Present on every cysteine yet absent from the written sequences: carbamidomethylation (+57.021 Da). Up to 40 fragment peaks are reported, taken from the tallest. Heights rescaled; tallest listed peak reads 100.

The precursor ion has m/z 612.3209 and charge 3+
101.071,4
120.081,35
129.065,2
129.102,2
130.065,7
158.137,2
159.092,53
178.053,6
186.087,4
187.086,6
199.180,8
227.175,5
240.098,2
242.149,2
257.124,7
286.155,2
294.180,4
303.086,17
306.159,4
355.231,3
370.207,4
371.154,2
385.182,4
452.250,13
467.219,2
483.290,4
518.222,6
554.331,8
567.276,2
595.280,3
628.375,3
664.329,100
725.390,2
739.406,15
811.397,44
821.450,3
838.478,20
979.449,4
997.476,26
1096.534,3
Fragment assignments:
mz,ion
294.180,y2 +FK
452.250,y4 +SA
567.276,y5 +D
664.329,y6 +P
811.397,y7 +F
997.476,y8 +W
1096.534,y9 +V
227.175,b2 +II
355.231,b3 +Q
483.290,b4 +Q
554.331,b5 +A
739.406,b7 +GQ
838.478,b8 +V
129.102,y1-H2O
821.450,b8-NH3
199.180,a2
129.065,int AG
186.087,int GQ
242.149,int IQ
257.124,int QQ
286.155,int VW
370.207,int IQQ
371.154,int PDSA
385.182,int QQAG
518.222,int PDSAF
101.071,Imm-Q
120.081,Imm-F
159.092,Imm-W
Best candidate: IIQQAGQVWFPDSAFK (0.99)
Mods: none; Monoisotopic mass: 1833.9414 Da; Backbone bonds with an ion: 11 of 15; Source protein: Acetyl-CoA carboxylase 1 (ACACA, Q13085); Residues: 2010-2025; Species: Homo sapiens; Precursor neutral mass: 1833.941 Da; Order not shown by the fragments: G6-Q7, S13-A14, F15-K16

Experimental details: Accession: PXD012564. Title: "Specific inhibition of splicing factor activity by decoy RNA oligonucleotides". Species: Homo sapiens. Experimental condition: strain: HEK293; material: nuclear extract; extract: biotinylated RNA oligonucleotide pull-down. Peptides were generated by digestion with trypsin. Spectra were acquired on Q Exactive. These are deconvoluted peaks, so an ion of higher charge, the precursor included, can appear at its 1+ m/z.